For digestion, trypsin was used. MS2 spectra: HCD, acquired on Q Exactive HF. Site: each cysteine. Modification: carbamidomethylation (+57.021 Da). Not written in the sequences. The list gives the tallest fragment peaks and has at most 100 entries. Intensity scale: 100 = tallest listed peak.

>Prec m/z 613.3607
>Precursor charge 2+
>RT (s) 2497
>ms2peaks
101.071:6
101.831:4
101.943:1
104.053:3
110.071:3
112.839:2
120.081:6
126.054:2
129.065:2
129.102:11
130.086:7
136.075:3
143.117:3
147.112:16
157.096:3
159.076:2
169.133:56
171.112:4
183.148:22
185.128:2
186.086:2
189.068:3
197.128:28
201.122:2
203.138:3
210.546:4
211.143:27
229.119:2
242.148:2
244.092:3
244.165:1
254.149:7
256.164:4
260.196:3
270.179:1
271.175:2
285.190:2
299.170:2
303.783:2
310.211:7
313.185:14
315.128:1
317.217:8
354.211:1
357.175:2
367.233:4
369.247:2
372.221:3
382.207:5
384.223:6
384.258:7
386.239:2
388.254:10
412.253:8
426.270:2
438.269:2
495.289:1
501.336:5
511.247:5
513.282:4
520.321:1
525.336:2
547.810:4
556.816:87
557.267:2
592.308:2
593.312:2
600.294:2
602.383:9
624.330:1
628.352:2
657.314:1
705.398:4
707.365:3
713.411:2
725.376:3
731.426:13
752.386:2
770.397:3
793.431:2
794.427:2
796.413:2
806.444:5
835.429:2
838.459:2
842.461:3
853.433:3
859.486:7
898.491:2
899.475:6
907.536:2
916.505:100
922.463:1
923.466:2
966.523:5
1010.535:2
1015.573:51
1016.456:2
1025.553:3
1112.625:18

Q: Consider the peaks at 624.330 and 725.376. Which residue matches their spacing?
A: Observed 101.046, residue mass 101.048, matched to threonine (T).

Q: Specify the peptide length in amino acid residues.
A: A total of 12 residues.

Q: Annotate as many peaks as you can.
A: 101.07 [immonium Q], 129.07 [int AG], 129.10 [y1-18], 130.09 [y1-17], 143.12 [int GL-28], 147.11 [y1], 157.10 [int VG], 169.13 [int PV-28], 171.11 [int GL], 183.15 [a2], 185.13 [int LA], 186.09 [int GQ], 197.13 [int PV], 211.14 [b2], 242.15 [int LAG], 254.15 [int PVG], 260.20 [y2], 310.21 [b3], 315.13 [int GQE], 317.22 [y3], 367.23 [b4], 382.21 [int PVGQ], 388.25 [y4], 495.29 [b5], 501.34 [y5], 511.25 [int PVGQE], 547.81 [y11-18^2+], 556.82 [y11^2+], 602.38 [y6], 624.33 [b6], 707.37 [b7-18], 713.41 [y7-18], 725.38 [b7], 731.43 [y7], 838.46 [b8], 842.46 [y8-17], 859.49 [y8], 898.49 [y9-18], 899.48 [y9-17], 916.51 [y9], 966.52 [b10], 1015.57 [y10], 1112.63 [y11]

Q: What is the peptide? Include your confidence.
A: IPVGQETLAGLK
Confidence: secure
Other contenders: none

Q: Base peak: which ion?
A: The m/z 916.505 peak is y9, meaning the last 9 residues (GQETLAGLK), charge 1+.

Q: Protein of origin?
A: Carboxypeptidase B-like (LOC116306475, A0A6P8IYZ4, Actinia tenebrosa), residues 392 to 403.

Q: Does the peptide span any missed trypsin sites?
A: None were missed.

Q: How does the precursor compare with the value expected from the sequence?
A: Referenced to the computed m/z of 613.3612, the error is -0.8 ppm.